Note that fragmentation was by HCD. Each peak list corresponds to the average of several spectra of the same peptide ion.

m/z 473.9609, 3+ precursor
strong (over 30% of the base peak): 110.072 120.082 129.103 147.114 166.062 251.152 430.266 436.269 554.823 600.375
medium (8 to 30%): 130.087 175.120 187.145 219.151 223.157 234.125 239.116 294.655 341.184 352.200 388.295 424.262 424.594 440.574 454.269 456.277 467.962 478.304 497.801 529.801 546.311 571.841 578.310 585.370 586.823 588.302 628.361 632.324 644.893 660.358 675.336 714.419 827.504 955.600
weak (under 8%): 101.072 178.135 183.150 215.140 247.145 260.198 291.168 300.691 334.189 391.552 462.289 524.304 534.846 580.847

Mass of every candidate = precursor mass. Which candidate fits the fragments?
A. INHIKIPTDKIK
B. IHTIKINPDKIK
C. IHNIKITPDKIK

B, namely IHTIKINPDKIK.

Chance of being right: 99%
Annotated peaks:
  110.07 imm H
  129.10 y1-18
  130.09 y1-17
  147.11 y1
  223.16 a2
  251.15 b2
  260.20 y2
  300.69 y5^2+
  334.19 b3-18
  341.18 internal-PDK
  352.20 b3
  388.30 y3
  436.27 y11^3+
  454.27 internal-PDKI
  467.96 parent-18^3+
  478.30 y8^2+
  534.85 y9^2+
  571.84 b10-18^2+
  580.85 b10^2+
  585.37 y10^2+
  600.38 y5
  644.89 y11-18^2+
  714.42 y6
  827.50 y7
  955.60 y8